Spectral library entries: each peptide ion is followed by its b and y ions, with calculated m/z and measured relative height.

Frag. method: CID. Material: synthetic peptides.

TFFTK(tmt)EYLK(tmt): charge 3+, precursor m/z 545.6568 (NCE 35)
489.360:1.00 y2
573.805:0.68 b7^2
376.276:0.62 y1
630.347:0.43 b8^2
693.924:0.38 y7^2
652.423:0.31 y3
492.274:0.25 b6^2
781.466:0.25 y4
427.752:0.18 b5^2
620.389:0.15 y6^2
249.123:0.11 b2
569.865:0.09 y5^2
396.192:0.08 b3
497.239:0.07 b4
326.715:0.02 y3^2
854.497:0.02 b5
983.540:0.02 b6
188.642:0.01 y1^2

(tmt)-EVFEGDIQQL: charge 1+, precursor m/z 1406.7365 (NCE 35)
906.441:1.00 b6
1147.583:0.45 b8
1275.642:0.45 b9
1019.525:0.39 b7
734.392:0.22 b4
605.350:0.10 b3
458.281:0.06 b2
791.414:0.06 b5
949.463:0.02 y8
1048.531:0.01 y9

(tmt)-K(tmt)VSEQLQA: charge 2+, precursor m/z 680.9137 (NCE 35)
636.390:1.00 b7^2
572.361:0.60 b6^2
515.818:0.51 b5^2
451.789:0.19 b4^2
1143.714:0.15 b6
1030.630:0.13 b5
587.428:0.09 b1
902.571:0.09 b4
588.299:0.02 y5
686.497:0.02 b2
773.529:0.02 b3
774.399:0.02 y7
218.114:0.01 y2

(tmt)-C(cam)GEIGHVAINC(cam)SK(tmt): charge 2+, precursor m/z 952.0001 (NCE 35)
921.503:1.00 y6
883.429:0.65 b6
576.265:0.64 b3
737.381:0.57 y4
1214.651:0.50 y9
982.498:0.49 b7
1020.571:0.39 y7
689.349:0.34 b4
1053.535:0.34 b8
1166.619:0.34 b9
746.370:0.28 b5
850.465:0.28 y5
1327.735:0.25 y10
623.338:0.20 y3
1157.630:0.20 y8
1280.662:0.12 b10
390.201:0.09 b1
463.308:0.09 y2
1513.799:0.09 y12
376.276:0.08 y1
720.850:0.08 b11^2
447.222:0.07 b2
757.403:0.05 y12^2
1440.693:0.04 b11
764.366:0.03 b12^2
442.218:0.02 b6^2
527.271:0.02 b8^2
664.371:0.02 y10^2
728.893:0.02 y11^2
1456.778:0.02 y11
1527.725:0.02 b12
491.753:0.01 b7^2
579.319:0.01 y8^2
607.829:0.01 y9^2

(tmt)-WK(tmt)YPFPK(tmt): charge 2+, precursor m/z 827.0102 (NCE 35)
473.328:1.00 y2
717.450:0.74 y4
936.571:0.69 b3
1180.692:0.60 b5
773.507:0.59 b2
880.513:0.40 y5
619.389:0.20 y6^2
1237.771:0.17 y6
590.850:0.16 b5^2
376.276:0.12 y1
620.397:0.11 y3
416.250:0.09 b1
1033.624:0.04 b4
639.376:0.02 b6^2
517.315:0.01 b4^2

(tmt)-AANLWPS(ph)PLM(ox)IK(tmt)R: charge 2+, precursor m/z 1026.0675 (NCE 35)
785.451:1.00 b5
1002.633:0.58 y6
1266.684:0.45 y8
599.371:0.40 b4
939.012:0.37 b12^2
1169.631:0.23 y7
486.287:0.14 b3
882.503:0.09 b6
645.461:0.08 y3
792.496:0.08 y4
1877.016:0.06 b12
875.967:0.05 y12^2
1452.764:0.05 y9
532.377:0.04 y2
633.846:0.04 y8^2
783.427:0.04 y10^2
840.449:0.04 y11^2
905.580:0.04 y5
1406.674:0.04 b10
372.244:0.03 b2
585.319:0.03 y7^2
1146.555:0.03 b8
1259.639:0.03 b9
501.820:0.02 y6^2
726.885:0.02 y9^2
1049.502:0.02 b7
1519.758:0.02 b11
1565.848:0.02 y10

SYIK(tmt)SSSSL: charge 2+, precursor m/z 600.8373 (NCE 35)
535.290:1.00 b8^2
721.445:0.49 b4
475.790:0.40 y7^2
982.541:0.32 b7
837.488:0.31 y6
895.509:0.31 b6
480.230:0.30 y5
557.321:0.26 y8^2
491.774:0.19 b7^2
808.477:0.18 b5
219.134:0.14 y2
251.103:0.13 b2
448.258:0.13 b6^2
306.166:0.10 y3
364.187:0.08 b3
950.572:0.08 y7
393.198:0.07 y4
419.248:0.04 y6^2
361.226:0.03 b4^2
404.742:0.02 b5^2

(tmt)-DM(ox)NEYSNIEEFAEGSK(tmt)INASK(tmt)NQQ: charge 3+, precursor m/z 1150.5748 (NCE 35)
816.975:1.00 y11^2
1018.548:0.56 y7
990.549:0.44 y14^2
1055.071:0.44 y15^2
1119.592:0.44 y16^2
1131.632:0.44 y8
1358.203:0.44 y20^2
833.468:0.33 y5
1216.588:0.33 b17^2
1276.672:0.33 y19^2
744.949:0.22 y9^2
881.497:0.22 y12^2
904.505:0.22 y6
1099.456:0.22 b7
1273.610:0.22 b18^2
1309.128:0.22 b19^2
1470.626:0.22 b10
1553.264:0.22 y23^2
788.465:0.11 y10^2
917.015:0.11 y13^2
1160.046:0.11 b16^2
1176.134:0.11 y17^2
1212.540:0.11 b8
1341.583:0.11 b9
1422.724:0.11 y21^2
1632.943:0.11 y11
1817.774:0.11 b13

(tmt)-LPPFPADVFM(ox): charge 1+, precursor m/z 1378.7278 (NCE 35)
1036.481:1.00 y9
967.545:0.23 b7
1213.682:0.14 b9
1066.613:0.10 b8
684.428:0.09 b4
695.307:0.05 y6
842.375:0.02 y7
852.518:0.02 b6
939.428:0.02 y8